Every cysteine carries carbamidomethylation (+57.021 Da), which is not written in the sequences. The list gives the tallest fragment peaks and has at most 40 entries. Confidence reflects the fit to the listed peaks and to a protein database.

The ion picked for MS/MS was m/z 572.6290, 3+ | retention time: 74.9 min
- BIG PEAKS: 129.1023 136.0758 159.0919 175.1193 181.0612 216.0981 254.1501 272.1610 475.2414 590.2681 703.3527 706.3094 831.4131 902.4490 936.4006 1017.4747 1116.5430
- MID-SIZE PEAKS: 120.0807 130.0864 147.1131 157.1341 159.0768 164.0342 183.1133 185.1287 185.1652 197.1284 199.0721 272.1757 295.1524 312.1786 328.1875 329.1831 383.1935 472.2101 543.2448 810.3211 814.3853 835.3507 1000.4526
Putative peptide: SQLSALVDAQLDYHR
Probability: 0.99
Alternative assignments: none
Modifications: none | Chemical formula: C74H118N22O25 | Theoretical neutral mass: 1714.8638 Da | Share of listed intensity explained: 69% | Bond coverage: 11 of 14 | Protein match: Endophilin-A2 (SH3GL1, Q99961) | Protein positions: 213-227 | Taxon: Homo sapiens | Neutral mass: 1714.865 Da | Stretches of unproven order: S1-Q2, S4-L6
Peak identities: immonium Y at 136.0758; int. AL-CO at 157.1341; int. SA at 159.0768; y1 at 175.1193; int. AL at 185.1287; b2-NH3 at 199.0721; b2 at 216.0981; int. LSA-H2O at 254.1501; int. LSA at 272.1610; y2-NH3 at 295.1524; y2 at 312.1786; int. LVD at 328.1875; b3 at 329.1831; y3 at 475.2414; y4 at 590.2681; y5 at 703.3527; y6-NH3 at 814.3853; y6 at 831.4131; y7 at 902.4490; y8-NH3 at 1000.4526; y8 at 1017.4747; y9 at 1116.5430

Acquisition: Sample origin: Homo sapiens. Recorded for this sample: clinical group: histologically normal; time: fetal; material: liver; extract: basic reversed-phase peptide fractionation; method: basic reversed-phase fractionation, LTQ Orbitrap Elite; fraction: 11. Peptides were fragmented with HCD.